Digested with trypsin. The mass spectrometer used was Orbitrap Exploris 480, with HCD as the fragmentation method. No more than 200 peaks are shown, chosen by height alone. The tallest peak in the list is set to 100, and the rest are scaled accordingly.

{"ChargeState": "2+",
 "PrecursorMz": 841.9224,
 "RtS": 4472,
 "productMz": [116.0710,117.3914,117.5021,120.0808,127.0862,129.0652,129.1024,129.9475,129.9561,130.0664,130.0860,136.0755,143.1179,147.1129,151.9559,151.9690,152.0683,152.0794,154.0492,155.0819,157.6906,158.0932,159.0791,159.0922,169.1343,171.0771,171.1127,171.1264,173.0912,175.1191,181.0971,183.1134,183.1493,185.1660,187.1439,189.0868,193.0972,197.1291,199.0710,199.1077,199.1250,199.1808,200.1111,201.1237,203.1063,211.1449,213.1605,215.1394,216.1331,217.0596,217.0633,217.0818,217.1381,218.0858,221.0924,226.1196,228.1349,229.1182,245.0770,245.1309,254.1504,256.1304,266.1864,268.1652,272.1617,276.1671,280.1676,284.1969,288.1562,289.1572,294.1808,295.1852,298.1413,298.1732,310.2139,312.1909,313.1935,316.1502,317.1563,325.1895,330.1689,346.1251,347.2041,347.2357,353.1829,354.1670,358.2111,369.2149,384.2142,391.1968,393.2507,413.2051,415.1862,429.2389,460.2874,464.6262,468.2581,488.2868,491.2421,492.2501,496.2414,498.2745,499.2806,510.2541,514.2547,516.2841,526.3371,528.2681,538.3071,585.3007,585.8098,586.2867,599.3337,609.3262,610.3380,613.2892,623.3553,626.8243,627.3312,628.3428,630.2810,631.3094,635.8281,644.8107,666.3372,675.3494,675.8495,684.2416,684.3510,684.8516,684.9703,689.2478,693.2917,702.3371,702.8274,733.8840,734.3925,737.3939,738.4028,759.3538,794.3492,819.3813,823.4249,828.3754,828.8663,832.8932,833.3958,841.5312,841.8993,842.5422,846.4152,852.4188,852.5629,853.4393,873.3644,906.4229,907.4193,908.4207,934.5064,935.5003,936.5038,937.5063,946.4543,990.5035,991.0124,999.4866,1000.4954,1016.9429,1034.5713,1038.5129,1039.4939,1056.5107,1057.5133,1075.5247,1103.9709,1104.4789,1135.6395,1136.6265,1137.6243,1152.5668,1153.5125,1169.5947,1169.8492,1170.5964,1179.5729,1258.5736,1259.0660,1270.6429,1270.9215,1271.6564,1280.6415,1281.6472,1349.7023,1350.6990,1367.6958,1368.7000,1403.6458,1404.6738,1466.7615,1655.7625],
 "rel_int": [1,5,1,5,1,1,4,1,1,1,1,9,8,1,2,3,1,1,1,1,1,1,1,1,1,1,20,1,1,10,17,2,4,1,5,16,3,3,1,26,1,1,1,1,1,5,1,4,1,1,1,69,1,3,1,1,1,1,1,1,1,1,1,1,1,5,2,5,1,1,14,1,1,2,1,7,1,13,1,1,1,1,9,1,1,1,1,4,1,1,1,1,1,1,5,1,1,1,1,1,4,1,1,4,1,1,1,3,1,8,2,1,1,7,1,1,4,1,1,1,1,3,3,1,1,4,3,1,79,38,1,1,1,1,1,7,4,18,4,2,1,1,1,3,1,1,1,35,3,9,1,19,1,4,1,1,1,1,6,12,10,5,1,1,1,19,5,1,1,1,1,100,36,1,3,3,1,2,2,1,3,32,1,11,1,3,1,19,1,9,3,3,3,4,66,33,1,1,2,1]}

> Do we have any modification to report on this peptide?
No modification to report.

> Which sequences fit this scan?
* SEVPTIGFDNYLATR - confident, 99%

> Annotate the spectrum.
m/z 175.1191: y1+ +R
m/z 276.1671: y2+ +T
m/z 347.2041: y3+ +A
m/z 460.2874: y4+ +L
m/z 623.3553: y5+ +Y
m/z 737.3939: y6+ +N
m/z 852.4188: y7+ +D
m/z 999.4866: y8+ +F
m/z 1056.5107: y9+ +G
m/z 1169.5947: y10+ +I
m/z 585.3007: y10++
m/z 1270.6429: y11+ +T
m/z 635.8281: y11++
m/z 1367.6958: y12+ +P
m/z 1466.7615: y13+ +V
m/z 733.8840: y13++
m/z 217.0818: b2+ +SE
m/z 316.1502: b3+ +V
m/z 413.2051: b4+ +P
m/z 514.2547: b5+ +T
m/z 627.3312: b6+ +I
m/z 684.3510: b7+ +G
m/z 946.4543: b9+ +FD
m/z 158.0932: y1-NH3+
m/z 491.2421: y8-H2O++
m/z 1039.4939: y9-NH3+
m/z 1152.5668: y10-NH3+
m/z 626.8243: y11-H2O++
m/z 675.3494: y12-H2O++
m/z 199.0710: b2-H2O+
m/z 298.1413: b3-H2O+
m/z 496.2414: b5-H2O+
m/z 609.3262: b6-H2O+
m/z 189.0868: a2+
m/z 288.1562: a3+
m/z 143.1179: int IG-CO
m/z 155.0819: int AT-H2O
m/z 169.1343: int VP-CO
m/z 171.1127: int IG
m/z 173.0912: int AT
m/z 181.0971: int PT-H2O
m/z 187.1439: int TI-CO
m/z 197.1291: int VP
m/z 199.1077: int PT
m/z 201.1237: int EV-CO
m/z 215.1394: int TI
m/z 229.1182: int EV
m/z 254.1504: int TIG-H2O
m/z 272.1617: int TIG
m/z 294.1808: int PTI-H2O
m/z 312.1909: int PTI
m/z 369.2149: int PTIG
m/z 391.1968: int NYL
m/z 516.2841: int PTIGF
m/z 631.3094: int PTIGFD
m/z 120.0808: imm(F)
m/z 136.0755: imm(Y)
m/z 200.1111: int PT iso1
m/z 218.0858: b2+ iso1
m/z 295.1852: int PTI-H2O iso1
m/z 313.1935: int PTI iso1
m/z 317.1563: b3+ iso1
m/z 675.8495: y12-H2O++ iso1
m/z 734.3925: y13++ iso1
m/z 738.4028: y6+ iso1
m/z 1000.4954: y8+ iso1
m/z 1057.5133: y9+ iso1
m/z 1170.5964: y10+ iso1
m/z 1271.6564: y11+ iso1
m/z 1368.7000: y12+ iso1

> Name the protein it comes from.
Transcriptional regulator, LacI family (Pden_1046, A1B0W3), residues 173 to 187.

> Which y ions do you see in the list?
y1, y2, y3, y4, y5, y6, y7, y8, y9, y10, y11, y12 and y13.

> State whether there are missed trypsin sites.
Count: 0.

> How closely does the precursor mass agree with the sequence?
theoretical_mz=841.9229; error=-0.5 ppm.